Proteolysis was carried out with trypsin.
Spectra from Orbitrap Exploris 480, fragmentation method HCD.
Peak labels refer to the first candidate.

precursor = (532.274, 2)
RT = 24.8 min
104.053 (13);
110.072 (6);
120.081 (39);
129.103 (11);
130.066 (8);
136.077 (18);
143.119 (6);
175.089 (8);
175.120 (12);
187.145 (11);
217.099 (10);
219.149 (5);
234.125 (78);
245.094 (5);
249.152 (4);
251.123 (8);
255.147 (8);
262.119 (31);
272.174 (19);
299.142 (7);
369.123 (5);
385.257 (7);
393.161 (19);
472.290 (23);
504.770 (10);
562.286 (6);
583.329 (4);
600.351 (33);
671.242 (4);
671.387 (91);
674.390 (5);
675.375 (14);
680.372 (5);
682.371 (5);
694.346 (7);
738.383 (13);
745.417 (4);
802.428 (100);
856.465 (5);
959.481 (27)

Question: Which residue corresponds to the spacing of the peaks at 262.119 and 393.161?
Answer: The residue matching the gap of 131.042 is methionine (M), residue mass 131.040.

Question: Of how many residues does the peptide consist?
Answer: Residue count: 9.

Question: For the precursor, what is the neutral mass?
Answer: Computed: 1062.533 Da. Method: (m/z − 1.00728) × 2.

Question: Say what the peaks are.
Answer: [(104.053, "immonium M"), (120.081, "immonium F"), (175.120, "y1"), (234.125, "a2"), (245.094, "b2-17"), (255.147, "y2-17"), (262.119, "b2"), (272.174, "y2"), (385.257, "y3"), (393.161, "b3"), (472.290, "y4"), (600.351, "y5"), (671.387, "y6"), (802.428, "y7")]

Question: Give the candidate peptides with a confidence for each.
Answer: NFMAQSLPR
Certainty: 99%

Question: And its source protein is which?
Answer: histidine kinase (C3Y92_19400, A0A4P6HUV4, Solidesulfovibrio carbinolicus), residues 277 to 285.

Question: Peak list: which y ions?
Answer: y1, y2, y3, y4, y5, y6 and y7.

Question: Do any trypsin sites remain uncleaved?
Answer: No missed sites.

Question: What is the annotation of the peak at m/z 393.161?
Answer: Assignment for m/z 393.161: b3, i.e. the first 3 residues (NFM), charge 1+.